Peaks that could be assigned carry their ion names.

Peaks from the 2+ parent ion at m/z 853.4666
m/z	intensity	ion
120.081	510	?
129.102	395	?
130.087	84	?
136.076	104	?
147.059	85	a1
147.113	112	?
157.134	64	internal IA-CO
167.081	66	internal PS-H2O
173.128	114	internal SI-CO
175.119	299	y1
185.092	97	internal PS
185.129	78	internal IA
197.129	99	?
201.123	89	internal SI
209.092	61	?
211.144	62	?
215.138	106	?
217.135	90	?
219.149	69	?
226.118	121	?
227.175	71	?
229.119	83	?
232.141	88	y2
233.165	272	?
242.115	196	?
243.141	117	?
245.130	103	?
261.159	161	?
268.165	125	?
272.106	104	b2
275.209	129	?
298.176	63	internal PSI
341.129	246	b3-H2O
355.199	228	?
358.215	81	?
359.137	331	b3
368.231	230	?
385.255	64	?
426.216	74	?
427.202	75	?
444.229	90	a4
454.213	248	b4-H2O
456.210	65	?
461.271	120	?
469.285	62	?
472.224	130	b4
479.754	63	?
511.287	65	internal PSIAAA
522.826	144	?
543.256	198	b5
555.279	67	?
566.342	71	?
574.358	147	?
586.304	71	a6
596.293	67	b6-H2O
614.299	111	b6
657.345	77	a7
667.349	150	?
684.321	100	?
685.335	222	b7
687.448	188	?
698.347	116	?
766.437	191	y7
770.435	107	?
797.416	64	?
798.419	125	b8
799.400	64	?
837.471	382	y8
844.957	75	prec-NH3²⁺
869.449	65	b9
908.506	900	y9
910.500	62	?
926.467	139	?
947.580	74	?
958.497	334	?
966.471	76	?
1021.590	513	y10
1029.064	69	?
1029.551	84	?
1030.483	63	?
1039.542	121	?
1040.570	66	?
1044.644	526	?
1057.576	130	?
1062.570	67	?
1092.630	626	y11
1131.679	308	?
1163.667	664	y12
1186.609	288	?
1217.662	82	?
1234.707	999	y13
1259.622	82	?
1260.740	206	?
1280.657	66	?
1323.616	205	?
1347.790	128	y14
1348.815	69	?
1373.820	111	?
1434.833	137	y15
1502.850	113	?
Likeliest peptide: C[+71.0371]PSIAAAIAAVNALHGR (70%)

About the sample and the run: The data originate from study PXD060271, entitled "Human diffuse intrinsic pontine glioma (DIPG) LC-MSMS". Biological source: Homo sapiens. Recorded for this sample: material: cells; extract: anti-Flag immunoprecipitation. Peptides were generated by digestion with trypsin. Fragmentation by HCD; spectra measured on Q Exactive HF.